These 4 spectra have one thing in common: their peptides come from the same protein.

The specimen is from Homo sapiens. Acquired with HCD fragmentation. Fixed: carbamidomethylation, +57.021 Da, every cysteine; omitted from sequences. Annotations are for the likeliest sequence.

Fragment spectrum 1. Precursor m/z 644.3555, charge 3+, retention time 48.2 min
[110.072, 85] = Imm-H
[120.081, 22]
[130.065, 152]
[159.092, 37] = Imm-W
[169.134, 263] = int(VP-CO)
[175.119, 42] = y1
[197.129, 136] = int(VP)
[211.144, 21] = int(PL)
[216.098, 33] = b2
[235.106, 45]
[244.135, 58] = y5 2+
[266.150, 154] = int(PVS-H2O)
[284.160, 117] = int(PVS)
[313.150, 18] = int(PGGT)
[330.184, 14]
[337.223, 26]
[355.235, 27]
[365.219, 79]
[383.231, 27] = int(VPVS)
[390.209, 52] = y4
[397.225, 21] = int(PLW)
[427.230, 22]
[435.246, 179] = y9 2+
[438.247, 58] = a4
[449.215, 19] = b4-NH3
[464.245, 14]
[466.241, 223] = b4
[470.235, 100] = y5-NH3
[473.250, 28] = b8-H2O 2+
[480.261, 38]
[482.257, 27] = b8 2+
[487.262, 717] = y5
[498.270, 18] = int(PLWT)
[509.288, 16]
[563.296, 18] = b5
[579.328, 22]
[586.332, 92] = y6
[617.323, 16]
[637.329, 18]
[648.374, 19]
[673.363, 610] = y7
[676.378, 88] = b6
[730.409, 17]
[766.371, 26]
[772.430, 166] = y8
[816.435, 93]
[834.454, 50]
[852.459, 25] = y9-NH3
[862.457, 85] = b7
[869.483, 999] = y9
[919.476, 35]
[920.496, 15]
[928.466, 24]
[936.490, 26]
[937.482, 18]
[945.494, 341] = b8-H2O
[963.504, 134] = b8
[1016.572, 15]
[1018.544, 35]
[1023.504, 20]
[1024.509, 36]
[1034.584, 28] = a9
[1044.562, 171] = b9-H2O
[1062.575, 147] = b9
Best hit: NTLHPLWTVPVSVPGGTR 99%

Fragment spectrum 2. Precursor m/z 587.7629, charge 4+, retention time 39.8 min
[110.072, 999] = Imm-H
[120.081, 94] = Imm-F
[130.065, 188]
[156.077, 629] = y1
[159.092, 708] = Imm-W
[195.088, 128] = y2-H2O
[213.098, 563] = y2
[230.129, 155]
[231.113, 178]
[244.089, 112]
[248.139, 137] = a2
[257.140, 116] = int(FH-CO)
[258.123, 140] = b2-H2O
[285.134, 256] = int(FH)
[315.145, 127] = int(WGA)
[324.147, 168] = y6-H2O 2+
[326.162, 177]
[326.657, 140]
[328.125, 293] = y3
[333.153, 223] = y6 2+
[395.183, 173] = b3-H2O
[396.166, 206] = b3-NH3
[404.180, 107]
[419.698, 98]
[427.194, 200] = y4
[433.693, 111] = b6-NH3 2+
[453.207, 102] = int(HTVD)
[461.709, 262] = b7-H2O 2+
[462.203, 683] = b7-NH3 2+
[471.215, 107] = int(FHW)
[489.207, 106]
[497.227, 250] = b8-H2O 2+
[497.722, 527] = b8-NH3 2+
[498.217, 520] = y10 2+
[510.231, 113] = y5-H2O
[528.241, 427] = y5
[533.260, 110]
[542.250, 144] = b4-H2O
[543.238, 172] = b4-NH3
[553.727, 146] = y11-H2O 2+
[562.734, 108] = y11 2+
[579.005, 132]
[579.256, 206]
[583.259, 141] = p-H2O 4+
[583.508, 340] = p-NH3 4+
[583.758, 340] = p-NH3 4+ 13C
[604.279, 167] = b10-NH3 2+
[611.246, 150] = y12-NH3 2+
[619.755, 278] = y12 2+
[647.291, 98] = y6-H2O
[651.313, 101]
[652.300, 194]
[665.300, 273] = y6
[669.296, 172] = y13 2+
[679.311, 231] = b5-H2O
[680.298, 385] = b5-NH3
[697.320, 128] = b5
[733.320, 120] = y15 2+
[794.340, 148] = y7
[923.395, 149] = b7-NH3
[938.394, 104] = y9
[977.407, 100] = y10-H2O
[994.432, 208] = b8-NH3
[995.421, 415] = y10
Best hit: QFHFHWGAVNEGGSEHTVDGH 99%

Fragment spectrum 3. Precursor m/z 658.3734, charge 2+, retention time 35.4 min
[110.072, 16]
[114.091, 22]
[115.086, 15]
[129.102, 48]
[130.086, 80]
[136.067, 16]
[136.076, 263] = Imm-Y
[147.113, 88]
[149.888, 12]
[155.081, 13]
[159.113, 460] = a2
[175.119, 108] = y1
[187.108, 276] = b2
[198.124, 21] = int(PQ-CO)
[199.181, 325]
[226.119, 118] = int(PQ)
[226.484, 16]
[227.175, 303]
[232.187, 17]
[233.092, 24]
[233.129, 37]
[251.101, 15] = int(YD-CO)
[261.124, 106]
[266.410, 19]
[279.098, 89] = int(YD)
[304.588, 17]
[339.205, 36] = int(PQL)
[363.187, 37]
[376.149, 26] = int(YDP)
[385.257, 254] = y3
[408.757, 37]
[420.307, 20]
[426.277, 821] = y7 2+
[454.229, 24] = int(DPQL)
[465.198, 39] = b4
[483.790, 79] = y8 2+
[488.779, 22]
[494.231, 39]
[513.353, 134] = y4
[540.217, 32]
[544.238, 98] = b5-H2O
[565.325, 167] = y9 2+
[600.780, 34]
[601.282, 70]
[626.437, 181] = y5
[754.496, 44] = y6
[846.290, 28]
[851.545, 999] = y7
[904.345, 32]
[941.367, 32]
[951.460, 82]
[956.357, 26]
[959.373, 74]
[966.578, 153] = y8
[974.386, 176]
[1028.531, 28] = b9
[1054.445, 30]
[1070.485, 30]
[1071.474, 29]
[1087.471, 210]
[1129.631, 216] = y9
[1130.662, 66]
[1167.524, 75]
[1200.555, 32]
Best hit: SVYDPQLKPLR 99%

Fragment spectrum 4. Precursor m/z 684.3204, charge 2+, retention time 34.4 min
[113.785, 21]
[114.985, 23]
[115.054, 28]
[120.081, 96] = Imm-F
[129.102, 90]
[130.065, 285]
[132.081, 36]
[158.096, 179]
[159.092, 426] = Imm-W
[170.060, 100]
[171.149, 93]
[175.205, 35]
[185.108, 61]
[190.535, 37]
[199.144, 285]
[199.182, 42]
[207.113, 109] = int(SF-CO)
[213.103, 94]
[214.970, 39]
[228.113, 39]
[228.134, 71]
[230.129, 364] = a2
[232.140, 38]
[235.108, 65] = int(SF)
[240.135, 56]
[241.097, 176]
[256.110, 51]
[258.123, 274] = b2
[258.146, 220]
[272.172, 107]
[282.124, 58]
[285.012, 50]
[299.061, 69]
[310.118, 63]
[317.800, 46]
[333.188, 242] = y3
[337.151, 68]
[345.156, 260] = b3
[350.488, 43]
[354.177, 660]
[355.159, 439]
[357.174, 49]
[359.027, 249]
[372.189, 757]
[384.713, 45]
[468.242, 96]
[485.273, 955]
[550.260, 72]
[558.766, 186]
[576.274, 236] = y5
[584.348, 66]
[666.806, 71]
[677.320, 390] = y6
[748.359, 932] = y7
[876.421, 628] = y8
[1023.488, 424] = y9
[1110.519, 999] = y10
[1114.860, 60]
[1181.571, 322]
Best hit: WASFQATNEGTR 99%

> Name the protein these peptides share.
Carbonic anhydrase 5A, mitochondrial (CA5A, P35218).

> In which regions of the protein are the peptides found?
NTLHPLWTVPVSVPGGTR (46-63), SVYDPQLKPLR (74-84), QFHFHWGAVNEGGSEHTVDGH (128-148), WASFQATNEGTR (293-304).

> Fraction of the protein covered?
Residues covered: 62; residues in the protein: 305; coverage: 20%.